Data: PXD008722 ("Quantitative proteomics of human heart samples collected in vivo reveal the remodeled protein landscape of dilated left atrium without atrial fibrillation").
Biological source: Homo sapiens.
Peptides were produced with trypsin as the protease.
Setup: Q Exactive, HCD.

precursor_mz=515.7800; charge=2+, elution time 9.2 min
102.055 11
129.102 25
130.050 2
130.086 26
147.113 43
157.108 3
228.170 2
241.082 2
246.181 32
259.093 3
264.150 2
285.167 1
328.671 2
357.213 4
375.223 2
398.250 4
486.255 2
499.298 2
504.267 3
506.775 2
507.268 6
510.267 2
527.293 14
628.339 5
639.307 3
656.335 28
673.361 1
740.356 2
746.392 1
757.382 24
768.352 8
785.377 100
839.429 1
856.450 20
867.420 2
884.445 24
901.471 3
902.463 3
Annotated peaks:
- 785.38: b6
- 147.11: y1
- 246.18: y2
- 656.34: b5
- 130.09: y1-NH3
- 129.10: y1-H2O
- 884.45: b7
- 757.38: a6
- 856.45: a7
- 527.29: b4
- 102.06: Imm-E
- 768.35: b6-NH3
- 507.27: precursor-NH3²⁺
- 628.34: a5
- 398.25: b3
- 357.21: y3-H2O
- 259.09: int. EE
- 639.31: b5-NH3
- 504.27: y4
- 506.78: precursor-H2O²⁺
- 228.17: y2-H2O
- 241.08: int. EE-H2O
- 499.30: a4
- 867.42: b7-NH3
- 486.26: y4-H2O
- 510.27: b4-NH3
- 328.67: b5²⁺
- 375.22: y3
- 264.15: b4²⁺
- 285.17: b2
- 746.39: y6
Peptide call: RQLEEEVK (99%)
Formula: C43H75N13O16; Precursor mass error: -0.0 ppm; Bond coverage: 6 of 7; From protein: Myosin-7 (MYH7, P12883); Residues: 1317-1324; Taxon: Homo sapiens; Observed mass: 1029.545 Da; Order taken from the database: R1-Q2